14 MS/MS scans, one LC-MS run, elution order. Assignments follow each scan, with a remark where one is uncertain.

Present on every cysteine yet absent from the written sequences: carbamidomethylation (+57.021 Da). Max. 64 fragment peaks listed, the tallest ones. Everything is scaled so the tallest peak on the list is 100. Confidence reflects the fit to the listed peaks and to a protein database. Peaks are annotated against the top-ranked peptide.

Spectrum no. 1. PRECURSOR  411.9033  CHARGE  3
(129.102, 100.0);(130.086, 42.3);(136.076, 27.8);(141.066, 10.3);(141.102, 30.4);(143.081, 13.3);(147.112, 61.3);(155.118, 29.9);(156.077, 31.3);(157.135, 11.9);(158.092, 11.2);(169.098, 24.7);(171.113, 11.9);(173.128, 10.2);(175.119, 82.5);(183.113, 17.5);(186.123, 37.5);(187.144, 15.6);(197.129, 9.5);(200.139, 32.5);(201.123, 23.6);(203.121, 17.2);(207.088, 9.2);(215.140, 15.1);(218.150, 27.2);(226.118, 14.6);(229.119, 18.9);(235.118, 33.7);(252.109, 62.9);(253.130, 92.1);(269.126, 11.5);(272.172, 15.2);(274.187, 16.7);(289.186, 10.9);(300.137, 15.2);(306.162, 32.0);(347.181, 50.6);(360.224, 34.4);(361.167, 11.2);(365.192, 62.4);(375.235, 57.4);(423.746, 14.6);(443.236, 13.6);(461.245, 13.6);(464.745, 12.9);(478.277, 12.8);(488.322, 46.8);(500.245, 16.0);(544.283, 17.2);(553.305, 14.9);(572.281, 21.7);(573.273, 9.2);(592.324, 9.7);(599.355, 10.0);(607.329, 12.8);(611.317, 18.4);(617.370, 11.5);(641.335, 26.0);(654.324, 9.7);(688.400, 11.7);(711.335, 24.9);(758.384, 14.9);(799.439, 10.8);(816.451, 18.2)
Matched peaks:
147.112	y1
218.150	y2
289.186	y3
360.224	y4
553.305	y10++
129.102	y1-H2O
130.086	y1-NH3
200.139	y2-H2O
201.123	y2-NH3
611.317	b5-NH3
306.162	b5-NH3++
758.384	b6-NH3
464.745	b8-NH3++
Peptide candidates: {"KIRDDFVAAAK": "95%"}

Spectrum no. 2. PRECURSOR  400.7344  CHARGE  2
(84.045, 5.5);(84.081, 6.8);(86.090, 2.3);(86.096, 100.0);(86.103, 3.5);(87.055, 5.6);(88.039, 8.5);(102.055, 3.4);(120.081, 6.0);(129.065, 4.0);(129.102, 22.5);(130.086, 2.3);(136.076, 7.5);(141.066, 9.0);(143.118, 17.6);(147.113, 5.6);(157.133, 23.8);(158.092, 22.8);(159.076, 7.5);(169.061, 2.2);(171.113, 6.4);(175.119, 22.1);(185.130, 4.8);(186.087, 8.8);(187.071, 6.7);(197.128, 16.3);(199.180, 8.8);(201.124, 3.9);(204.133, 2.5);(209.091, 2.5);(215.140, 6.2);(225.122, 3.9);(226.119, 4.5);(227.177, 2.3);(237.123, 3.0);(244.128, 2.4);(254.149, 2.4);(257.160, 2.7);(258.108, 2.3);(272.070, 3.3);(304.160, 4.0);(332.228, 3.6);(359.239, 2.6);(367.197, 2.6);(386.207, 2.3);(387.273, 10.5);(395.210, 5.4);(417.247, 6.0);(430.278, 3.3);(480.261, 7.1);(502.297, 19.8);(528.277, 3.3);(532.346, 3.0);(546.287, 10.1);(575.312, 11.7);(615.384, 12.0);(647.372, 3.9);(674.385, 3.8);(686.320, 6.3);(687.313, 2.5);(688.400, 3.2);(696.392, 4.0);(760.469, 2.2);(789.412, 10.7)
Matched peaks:
175.119	y1
387.273	y3
502.297	y4
615.384	y5
186.087	b2
257.160	y2-NH3
169.061	b2-NH3
87.055	a1
158.092	a2
86.096	L/I immonium
88.039	D immonium
Peptide candidates: {"NAIDLVR": "65%", "anything else": "35%"}
Probably mixed in: ELGLDKEIER/3 at m/z 401.22, with y2 304.160, y3 417.247, y4 546.287, y5 674.385, y6 789.412

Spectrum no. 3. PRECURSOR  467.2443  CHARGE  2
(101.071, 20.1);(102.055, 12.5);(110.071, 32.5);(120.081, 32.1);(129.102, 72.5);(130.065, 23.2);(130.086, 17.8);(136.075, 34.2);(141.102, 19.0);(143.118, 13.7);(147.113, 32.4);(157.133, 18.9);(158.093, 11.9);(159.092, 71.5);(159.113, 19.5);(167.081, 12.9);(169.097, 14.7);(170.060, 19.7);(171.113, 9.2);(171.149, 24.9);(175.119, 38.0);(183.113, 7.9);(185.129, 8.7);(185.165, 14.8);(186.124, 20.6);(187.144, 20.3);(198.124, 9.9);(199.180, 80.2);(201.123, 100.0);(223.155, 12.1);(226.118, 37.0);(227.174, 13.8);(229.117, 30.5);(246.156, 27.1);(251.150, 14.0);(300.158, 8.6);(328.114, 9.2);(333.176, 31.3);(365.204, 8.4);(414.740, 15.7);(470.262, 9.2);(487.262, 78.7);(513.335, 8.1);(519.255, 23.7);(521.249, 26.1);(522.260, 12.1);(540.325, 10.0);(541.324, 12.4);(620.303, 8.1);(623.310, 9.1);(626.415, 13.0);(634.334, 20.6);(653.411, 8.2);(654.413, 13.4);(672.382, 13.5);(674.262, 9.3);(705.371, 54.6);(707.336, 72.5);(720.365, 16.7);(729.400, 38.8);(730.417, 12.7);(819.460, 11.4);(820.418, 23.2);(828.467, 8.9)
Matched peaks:
175.119	y1
521.249	y4
634.334	y5
705.371	y6
229.117	b2
300.158	b3
158.093	y1-NH3
201.123	a2
101.071	Q immonium
Peptide candidates: {"DIAIQSMR": "65%", "anything else": "35%"}
Probably mixed in: LLSTWGEK/2 at m/z 467.26, with y1 147.113, b2 227.174, y3 333.176, y4 519.255, y5 620.303, y6 707.336, y7 820.418

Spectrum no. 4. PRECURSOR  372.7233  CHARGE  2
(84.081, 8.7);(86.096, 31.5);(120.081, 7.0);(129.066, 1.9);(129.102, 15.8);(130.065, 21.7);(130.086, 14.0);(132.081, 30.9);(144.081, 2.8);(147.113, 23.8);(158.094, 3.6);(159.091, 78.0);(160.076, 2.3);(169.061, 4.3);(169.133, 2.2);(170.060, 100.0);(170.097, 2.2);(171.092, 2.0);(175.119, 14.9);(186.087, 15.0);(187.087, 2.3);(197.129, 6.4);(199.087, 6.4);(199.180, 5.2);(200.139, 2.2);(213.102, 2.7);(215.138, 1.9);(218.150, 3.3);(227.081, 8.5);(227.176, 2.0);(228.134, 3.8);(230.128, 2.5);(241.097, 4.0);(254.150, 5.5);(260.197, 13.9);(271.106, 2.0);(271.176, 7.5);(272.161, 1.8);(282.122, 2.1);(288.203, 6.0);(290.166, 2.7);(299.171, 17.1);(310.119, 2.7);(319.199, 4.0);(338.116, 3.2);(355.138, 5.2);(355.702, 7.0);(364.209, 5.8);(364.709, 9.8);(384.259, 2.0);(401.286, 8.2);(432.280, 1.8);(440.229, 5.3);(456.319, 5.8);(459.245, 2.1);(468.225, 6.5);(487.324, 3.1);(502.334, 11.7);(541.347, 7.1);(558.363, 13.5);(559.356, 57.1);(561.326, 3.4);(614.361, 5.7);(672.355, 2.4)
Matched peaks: -
Peptide candidates: no confident match

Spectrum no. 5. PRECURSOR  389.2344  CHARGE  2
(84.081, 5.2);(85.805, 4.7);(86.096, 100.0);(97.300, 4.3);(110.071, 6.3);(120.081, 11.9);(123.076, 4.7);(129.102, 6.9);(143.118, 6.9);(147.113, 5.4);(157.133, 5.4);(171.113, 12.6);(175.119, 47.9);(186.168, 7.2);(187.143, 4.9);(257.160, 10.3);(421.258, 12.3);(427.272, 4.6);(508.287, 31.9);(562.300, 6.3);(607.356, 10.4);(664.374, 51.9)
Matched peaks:
175.119	y1
421.258	y3
508.287	y4
607.356	y5
664.374	y6
171.113	b2
257.160	y2-NH3
143.118	a2
86.096	L/I immonium
120.081	F immonium
Peptide candidates: {"LGVSFVR": "90%"}

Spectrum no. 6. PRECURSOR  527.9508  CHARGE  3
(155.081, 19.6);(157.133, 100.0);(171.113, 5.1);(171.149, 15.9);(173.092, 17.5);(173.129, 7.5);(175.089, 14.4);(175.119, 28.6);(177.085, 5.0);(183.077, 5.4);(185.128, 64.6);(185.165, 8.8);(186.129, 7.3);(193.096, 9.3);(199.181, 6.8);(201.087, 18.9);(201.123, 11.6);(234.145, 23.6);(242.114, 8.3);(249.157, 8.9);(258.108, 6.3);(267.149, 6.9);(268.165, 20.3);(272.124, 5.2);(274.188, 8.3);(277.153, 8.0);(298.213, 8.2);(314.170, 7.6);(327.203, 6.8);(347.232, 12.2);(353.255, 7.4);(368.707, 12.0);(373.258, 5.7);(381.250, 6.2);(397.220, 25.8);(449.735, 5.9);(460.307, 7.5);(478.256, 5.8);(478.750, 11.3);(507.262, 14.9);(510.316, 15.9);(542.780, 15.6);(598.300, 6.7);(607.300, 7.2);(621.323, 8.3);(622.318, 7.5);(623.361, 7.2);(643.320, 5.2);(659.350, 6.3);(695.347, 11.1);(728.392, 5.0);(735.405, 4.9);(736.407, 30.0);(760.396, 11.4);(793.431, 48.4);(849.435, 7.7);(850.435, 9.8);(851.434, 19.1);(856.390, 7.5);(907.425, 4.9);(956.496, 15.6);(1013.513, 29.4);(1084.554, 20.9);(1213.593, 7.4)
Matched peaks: -
Peptide candidates: none found

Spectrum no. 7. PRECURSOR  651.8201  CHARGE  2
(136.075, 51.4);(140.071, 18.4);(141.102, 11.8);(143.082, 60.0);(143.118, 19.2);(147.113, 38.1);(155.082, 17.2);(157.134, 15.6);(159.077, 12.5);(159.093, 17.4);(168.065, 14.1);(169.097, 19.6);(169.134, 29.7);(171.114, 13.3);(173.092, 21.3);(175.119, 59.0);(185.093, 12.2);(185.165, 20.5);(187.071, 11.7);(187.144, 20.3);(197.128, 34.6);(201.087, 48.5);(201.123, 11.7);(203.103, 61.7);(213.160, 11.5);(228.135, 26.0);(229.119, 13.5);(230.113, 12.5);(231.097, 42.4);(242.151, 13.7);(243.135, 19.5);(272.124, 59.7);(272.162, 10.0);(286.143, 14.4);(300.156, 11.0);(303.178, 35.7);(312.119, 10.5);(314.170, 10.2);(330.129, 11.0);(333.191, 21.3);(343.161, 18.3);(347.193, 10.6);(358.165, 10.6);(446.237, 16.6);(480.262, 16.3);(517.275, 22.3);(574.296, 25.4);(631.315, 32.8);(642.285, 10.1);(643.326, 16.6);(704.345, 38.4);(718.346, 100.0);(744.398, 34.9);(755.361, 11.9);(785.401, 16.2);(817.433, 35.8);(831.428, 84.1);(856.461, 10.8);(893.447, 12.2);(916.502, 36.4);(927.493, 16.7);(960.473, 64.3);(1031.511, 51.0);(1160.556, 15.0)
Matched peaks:
147.113	y1
333.191	y2
480.262	y3
643.326	y4
785.401	y6
231.097	b2
203.103	a2
136.075	Y immonium
159.093	W immonium
Peptide candidates: {"TESSLAAYFWK": "80%", "anything else": "20%"}
Probably mixed in: VQLQTTQGAIVIELDAEK/3 at m/z 652.69, with b2 228.135, y3 347.193, y6 704.345, y7 817.433, y8 916.502, b9 927.493

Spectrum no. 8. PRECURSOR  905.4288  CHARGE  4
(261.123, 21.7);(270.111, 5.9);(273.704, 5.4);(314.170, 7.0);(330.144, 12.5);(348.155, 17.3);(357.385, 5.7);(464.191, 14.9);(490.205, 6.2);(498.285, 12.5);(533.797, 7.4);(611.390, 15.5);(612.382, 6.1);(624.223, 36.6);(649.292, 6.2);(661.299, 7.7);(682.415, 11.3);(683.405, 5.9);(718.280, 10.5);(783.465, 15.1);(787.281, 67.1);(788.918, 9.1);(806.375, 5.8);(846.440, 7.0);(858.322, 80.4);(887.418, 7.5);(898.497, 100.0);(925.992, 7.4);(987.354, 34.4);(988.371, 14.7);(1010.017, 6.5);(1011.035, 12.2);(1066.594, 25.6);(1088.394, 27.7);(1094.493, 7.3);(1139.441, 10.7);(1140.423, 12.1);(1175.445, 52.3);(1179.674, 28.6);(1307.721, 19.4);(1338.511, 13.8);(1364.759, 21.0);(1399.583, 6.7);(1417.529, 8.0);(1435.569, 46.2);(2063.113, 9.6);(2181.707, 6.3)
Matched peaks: -
Peptide candidates: not identified

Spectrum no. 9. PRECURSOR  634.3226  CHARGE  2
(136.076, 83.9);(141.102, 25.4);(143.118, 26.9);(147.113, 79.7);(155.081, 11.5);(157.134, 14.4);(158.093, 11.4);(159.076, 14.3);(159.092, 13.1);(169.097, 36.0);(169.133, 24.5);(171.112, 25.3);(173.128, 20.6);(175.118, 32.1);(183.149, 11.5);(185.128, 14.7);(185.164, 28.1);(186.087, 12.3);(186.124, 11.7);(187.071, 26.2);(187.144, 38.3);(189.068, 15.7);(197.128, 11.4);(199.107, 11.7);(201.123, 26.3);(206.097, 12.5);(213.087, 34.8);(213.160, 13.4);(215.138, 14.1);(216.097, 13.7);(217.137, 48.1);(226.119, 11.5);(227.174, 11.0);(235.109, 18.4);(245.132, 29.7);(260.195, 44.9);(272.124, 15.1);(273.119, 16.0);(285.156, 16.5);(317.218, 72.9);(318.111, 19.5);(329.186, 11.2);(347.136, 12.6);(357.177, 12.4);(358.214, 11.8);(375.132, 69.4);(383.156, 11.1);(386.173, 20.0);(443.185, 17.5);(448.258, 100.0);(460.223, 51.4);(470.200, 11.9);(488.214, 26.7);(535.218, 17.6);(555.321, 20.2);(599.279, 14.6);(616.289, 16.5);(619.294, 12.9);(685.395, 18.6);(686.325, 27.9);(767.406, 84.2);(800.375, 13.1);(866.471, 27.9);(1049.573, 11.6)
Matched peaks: -
Peptide candidates: unassigned

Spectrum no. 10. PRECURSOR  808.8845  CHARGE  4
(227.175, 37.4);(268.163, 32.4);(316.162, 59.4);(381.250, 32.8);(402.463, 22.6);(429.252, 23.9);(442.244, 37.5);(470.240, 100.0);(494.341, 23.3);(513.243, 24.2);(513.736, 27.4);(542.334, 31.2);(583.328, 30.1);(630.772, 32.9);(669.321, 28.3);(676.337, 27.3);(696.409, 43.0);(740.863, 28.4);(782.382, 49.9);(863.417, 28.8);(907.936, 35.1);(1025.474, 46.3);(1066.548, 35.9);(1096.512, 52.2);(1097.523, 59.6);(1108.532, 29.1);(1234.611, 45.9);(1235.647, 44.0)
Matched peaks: -
Peptide candidates: no reliable match

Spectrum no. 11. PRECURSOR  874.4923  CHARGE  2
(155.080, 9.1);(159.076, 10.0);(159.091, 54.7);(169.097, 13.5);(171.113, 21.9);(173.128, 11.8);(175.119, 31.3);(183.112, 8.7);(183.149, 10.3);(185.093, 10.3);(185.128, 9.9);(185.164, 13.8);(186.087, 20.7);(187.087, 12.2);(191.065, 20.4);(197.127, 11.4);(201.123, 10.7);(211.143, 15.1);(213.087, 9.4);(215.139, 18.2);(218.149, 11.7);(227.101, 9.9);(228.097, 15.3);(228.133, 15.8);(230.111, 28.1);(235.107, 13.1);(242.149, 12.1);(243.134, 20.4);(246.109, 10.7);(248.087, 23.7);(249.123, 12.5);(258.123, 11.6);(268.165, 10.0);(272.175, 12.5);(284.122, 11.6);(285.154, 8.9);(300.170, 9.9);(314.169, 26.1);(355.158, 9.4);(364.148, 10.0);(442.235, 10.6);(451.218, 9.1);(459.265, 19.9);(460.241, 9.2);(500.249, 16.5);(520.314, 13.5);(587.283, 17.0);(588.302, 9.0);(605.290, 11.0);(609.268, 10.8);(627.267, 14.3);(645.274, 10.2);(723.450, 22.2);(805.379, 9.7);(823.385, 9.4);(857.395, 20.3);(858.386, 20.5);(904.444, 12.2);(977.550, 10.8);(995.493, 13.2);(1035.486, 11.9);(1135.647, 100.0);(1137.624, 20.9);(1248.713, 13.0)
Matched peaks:
175.119	y1
723.450	y7
1135.647	y11
243.134	b2
314.169	b3
500.249	b4
215.139	a2
268.165	internal-GLP
159.091	W immonium
Peptide candidates: {"ELAWIPSLDGLPAPIR": "75%", "anything else": "25%"}

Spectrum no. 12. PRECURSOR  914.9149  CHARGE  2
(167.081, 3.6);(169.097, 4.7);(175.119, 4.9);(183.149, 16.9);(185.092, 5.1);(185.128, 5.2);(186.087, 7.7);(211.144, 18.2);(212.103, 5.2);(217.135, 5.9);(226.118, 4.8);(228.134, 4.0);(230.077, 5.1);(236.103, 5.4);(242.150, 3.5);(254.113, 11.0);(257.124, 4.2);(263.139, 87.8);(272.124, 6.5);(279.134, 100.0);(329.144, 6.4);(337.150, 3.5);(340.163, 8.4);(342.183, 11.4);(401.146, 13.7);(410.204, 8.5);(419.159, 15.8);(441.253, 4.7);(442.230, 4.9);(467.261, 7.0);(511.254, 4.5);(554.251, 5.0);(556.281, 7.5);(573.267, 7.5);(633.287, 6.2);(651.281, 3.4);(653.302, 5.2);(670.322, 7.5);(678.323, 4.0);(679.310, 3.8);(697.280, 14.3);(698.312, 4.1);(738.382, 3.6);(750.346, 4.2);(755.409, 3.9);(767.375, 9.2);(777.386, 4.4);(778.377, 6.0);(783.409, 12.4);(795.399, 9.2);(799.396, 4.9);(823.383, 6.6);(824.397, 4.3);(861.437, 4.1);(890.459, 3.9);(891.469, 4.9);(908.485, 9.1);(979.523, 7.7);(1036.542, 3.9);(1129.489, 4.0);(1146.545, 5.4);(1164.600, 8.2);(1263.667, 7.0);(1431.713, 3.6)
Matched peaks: -
Peptide candidates: no peptide assigned

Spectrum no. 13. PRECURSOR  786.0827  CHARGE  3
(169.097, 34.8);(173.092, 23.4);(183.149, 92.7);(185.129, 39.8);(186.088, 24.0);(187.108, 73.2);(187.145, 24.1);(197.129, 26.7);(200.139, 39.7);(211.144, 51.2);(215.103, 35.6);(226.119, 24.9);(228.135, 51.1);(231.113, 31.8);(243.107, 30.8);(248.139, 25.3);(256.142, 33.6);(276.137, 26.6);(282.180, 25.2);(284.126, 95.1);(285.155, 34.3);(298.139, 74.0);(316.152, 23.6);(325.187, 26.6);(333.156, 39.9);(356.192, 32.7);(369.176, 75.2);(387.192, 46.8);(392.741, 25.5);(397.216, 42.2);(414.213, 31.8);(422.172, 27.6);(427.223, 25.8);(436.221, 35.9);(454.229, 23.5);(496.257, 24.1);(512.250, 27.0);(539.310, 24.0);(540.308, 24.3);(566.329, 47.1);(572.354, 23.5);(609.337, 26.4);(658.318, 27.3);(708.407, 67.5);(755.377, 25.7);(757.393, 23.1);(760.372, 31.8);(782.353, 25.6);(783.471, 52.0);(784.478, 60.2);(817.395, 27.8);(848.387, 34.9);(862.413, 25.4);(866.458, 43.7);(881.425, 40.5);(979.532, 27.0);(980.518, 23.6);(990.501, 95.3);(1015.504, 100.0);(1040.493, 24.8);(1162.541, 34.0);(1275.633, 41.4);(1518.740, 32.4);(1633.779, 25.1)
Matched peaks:
496.257	y4
609.337	y5
708.407	y6
228.135	b2
285.155	b3
414.213	b4-H2O
1518.740	b15-NH3
200.139	a2
Peptide candidates: {"NLGFFVTADSLAANNIVLGTYR": "60%", "anything else": "40%"}

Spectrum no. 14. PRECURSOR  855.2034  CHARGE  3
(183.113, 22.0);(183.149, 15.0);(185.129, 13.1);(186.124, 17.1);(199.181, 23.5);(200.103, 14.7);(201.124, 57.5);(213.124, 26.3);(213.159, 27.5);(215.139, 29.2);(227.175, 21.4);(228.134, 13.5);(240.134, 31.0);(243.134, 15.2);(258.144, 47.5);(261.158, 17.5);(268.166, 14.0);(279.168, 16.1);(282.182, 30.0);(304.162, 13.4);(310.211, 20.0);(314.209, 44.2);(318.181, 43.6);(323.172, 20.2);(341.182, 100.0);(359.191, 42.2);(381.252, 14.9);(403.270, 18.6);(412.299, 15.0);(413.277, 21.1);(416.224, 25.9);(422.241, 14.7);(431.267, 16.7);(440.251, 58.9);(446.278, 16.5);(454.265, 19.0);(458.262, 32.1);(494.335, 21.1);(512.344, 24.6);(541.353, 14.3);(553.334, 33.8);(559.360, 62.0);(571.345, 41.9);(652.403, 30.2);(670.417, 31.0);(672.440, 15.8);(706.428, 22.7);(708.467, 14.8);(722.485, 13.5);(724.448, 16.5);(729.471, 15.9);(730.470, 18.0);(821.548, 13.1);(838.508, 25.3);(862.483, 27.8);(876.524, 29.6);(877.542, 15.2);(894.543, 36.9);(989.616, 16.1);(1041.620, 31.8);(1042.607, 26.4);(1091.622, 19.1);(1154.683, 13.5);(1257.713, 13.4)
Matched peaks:
279.168	y2
724.448	y6
894.543	y8
1041.620	y9
1154.683	y10
258.144	b3
359.191	b4
458.262	b5
571.345	b6
670.417	b7
261.158	y2-H2O
318.181	y3-H2O
240.134	b3-H2O
341.182	b4-H2O
440.251	b5-H2O
553.334	b6-H2O
652.403	b7-H2O
838.508	b9-H2O
314.209	internal-TVL
413.277	internal-VTVL
431.267	internal-LIFG
446.278	internal-FGLK
Peptide candidates: {"SAVTVLVVSLLLTLIFGLKLFGLF": "90%"}

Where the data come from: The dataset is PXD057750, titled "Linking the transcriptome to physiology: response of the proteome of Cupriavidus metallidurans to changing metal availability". The origin of the sample is Cupriavidus metallidurans CH34. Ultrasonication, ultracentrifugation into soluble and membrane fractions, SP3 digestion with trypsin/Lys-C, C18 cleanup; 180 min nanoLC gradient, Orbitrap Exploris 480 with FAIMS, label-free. Digested with trypsin. Recorded with HCD fragmentation (instrument: Orbitrap Exploris 480).